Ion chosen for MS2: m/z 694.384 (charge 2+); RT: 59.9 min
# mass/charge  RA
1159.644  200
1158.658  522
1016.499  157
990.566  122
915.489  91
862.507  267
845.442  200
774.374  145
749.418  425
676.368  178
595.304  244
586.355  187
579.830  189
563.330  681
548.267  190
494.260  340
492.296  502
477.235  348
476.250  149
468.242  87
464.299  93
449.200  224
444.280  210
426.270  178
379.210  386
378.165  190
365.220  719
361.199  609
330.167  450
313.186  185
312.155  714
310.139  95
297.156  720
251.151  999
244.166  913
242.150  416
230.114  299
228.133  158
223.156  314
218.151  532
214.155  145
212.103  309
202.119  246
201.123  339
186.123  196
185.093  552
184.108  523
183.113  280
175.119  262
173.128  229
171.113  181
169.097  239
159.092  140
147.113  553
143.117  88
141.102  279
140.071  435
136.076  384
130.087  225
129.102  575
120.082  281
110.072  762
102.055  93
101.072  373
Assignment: QTPAQLYTLQPK
Estimated confidence: firm
Modified residues: none
Formula: C63H102N16O19
Monoisotopic mass: 1386.7507 Da
Bond coverage: 7 of 11
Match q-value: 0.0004
Organism: Homo sapiens
Measured neutral mass: 1386.753 Da
Termini: one end was not made by the enzyme
Residues whose order the peaks leave open: Q1-T2, P3-A4, T8-Q10
Assigned peaks:
101.072 → a1
129.102 → y1-H2O
130.087 → y1-NH3
136.076 → immonium Y
147.113 → y1
202.119 → a2
212.103 → b2-H2O
230.114 → b2
244.166 → y2
297.156 → internal-PAQ
310.139 → b3-NH3
313.186 → internal-AQL
476.250 → internal-AQLY
579.830 → y10 2+
586.355 → y5
749.418 → y6
862.507 → y7
990.566 → y8
1158.658 → y10

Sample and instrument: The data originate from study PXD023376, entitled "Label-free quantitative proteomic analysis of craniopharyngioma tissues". Source organism: Homo sapiens. Conditions of this sample: material: tumor tissue; clinical group: adamantinomatous craniopharyngioma. Protease for the digest: trypsin. Precursors were fragmented using HCD; instrument: Q Exactive Plus.